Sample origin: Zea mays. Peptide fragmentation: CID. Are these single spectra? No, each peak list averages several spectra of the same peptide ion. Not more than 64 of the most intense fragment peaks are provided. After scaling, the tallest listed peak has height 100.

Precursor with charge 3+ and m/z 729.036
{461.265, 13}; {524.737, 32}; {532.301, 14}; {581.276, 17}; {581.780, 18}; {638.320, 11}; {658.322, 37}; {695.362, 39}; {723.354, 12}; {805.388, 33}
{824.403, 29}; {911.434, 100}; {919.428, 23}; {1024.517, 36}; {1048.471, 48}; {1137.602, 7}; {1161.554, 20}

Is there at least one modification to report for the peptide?
Negative.

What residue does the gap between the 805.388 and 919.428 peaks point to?
Taking the difference yields 114.040, in agreement with asparagine (N), residue mass 114.043.

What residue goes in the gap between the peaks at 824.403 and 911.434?
Spacing 87.031 -> serine (S), residue mass 87.032.

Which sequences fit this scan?
* RWDSLFNELLSEYALSGGK, 99%

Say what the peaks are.
m/z 461.265: y5
m/z 532.301: y6
m/z 695.362: y7
m/z 824.403: y8
m/z 911.434: y9
m/z 1024.517: y10
m/z 1137.602: y11
m/z 658.322: b5
m/z 805.388: b6
m/z 919.428: b7
m/z 1048.471: b8
m/z 524.737: b8^2
m/z 1161.554: b9
m/z 581.276: b9^2
m/z 723.354: p-17^3
m/z 581.780: b9^2 isotope

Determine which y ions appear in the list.
y5, y6, y7, y8, y9, y10 and y11.

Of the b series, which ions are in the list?
b5, b6, b7, b8 and b9.

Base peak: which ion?
m/z 911.434 corresponds to y9, i.e. the last 9 residues (SEYALSGGK), charge 1+.